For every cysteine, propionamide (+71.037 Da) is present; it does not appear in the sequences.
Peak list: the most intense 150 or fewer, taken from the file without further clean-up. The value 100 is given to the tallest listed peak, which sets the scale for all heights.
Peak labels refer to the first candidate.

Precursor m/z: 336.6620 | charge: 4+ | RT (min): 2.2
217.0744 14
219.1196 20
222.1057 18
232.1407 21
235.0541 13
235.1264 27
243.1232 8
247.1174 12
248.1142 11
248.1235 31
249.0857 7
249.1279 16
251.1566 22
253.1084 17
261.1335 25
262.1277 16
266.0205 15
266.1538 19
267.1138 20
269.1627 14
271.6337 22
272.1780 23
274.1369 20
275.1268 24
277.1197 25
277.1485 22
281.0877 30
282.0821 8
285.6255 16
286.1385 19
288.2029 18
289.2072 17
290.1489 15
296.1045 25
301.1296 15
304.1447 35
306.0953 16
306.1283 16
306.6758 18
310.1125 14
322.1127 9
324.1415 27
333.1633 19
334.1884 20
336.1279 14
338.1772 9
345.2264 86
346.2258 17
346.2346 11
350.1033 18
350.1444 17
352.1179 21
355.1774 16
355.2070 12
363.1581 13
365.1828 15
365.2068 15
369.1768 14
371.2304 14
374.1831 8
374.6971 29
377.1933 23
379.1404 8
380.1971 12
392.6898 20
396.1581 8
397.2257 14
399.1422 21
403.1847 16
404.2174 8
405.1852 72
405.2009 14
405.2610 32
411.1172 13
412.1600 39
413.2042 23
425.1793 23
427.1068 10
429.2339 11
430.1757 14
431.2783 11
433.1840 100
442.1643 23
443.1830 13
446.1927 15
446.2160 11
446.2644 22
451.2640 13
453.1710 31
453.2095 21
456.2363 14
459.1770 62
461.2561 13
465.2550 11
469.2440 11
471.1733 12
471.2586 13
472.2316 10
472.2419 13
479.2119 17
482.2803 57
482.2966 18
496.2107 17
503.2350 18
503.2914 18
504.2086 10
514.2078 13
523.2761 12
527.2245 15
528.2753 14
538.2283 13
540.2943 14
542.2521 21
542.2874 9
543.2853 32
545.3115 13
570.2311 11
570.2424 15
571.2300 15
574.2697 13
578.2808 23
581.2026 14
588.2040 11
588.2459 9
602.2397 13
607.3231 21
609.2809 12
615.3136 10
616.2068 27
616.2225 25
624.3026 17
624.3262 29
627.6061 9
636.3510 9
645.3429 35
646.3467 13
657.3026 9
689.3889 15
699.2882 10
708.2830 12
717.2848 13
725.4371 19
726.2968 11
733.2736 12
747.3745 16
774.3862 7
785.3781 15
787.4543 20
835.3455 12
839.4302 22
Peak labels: nothing assigned
Proposed sequence: no reliable match
Neutral mass: 1342.619 Da

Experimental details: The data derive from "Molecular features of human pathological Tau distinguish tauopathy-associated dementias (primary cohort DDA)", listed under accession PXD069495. Material from Homo sapiens was analysed. Experimental condition: material: cerebral cortex; clinical group: chronic traumatic encephalopathy; extract: sarkosyl-insoluble fraction. For digestion, trypsin was used. The mass spectrometer was timsTOF Pro.